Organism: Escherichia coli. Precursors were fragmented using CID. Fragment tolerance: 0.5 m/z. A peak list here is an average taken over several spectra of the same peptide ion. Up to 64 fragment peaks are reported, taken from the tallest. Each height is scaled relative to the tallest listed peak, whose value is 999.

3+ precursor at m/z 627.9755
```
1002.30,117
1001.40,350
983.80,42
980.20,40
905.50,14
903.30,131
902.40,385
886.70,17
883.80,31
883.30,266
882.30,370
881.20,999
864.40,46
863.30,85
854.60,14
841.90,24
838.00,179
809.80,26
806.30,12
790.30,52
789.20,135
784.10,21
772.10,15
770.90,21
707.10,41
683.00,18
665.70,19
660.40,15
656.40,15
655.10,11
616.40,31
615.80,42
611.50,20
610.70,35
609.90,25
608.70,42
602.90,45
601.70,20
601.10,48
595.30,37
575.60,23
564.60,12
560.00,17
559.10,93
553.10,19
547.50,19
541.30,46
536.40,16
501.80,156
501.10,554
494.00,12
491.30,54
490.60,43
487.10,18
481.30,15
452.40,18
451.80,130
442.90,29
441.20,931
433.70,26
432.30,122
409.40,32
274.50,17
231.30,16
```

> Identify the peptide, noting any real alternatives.
M[+15.9949]AQLVTELVPTM[+15.9949]DM[+15.9949]VR
Confidence in the match: confident

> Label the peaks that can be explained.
{"y6": 784.10, "y7": 881.20, "y7^2": 441.20, "y8": 980.20, "y8^2": 490.60, "b5": 559.10, "b7": 789.20, "b8": 902.40, "b8^2": 451.80, "b9": 1001.40, "b9^2": 501.10, "y7-H2O": 863.30, "b5 isotope": 560.00, "b7 isotope": 790.30, "y7-H2O isotope": 864.40, "y7 isotope": 882.30, "b8 isotope": 903.30, "b9 isotope": 1002.30}